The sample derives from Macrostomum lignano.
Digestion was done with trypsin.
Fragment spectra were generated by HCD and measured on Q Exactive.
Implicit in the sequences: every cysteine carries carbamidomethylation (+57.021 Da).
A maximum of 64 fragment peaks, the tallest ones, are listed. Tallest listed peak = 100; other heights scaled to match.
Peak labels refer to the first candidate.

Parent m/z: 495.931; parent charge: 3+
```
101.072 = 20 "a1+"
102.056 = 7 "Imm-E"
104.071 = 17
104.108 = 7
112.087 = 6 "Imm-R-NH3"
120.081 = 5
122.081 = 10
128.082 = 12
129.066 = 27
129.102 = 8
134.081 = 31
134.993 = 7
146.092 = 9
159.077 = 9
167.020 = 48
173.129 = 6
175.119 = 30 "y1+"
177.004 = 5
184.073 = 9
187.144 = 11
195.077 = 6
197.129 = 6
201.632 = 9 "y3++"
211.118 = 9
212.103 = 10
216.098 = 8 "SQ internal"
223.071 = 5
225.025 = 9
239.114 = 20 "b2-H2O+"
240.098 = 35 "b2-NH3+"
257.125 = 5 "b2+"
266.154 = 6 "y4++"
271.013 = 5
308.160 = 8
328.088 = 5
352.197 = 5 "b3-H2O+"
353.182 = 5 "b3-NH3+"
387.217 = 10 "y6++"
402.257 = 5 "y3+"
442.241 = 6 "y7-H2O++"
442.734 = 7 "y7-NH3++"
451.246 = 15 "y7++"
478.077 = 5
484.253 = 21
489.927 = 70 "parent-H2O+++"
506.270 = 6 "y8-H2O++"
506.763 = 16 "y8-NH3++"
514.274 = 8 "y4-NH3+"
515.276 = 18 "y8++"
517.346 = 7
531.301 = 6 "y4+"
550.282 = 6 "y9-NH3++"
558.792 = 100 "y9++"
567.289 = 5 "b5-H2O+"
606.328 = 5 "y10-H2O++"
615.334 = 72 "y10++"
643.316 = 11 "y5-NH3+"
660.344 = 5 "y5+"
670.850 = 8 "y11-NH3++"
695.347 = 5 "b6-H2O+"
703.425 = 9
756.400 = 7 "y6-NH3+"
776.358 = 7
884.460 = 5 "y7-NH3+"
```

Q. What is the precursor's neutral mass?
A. The value is 1484.771 Da, the product of (m/z − 1.00728) and 3.

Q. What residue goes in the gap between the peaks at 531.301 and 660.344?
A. Subtraction gives 129.043, which matches the residue mass of glutamate (E) (129.043).

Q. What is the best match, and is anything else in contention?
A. QQLSQQLEEARR, probability 99%

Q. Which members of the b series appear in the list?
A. b2.

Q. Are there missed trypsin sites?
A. n = 1; after R11.

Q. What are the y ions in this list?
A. y1, y3, y4, y5, y6, y7, y8, y9 and y10.

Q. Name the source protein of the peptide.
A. Paramyosin (A0A1I8JI03), residues 1332 to 1343 (shared; other genes: 3).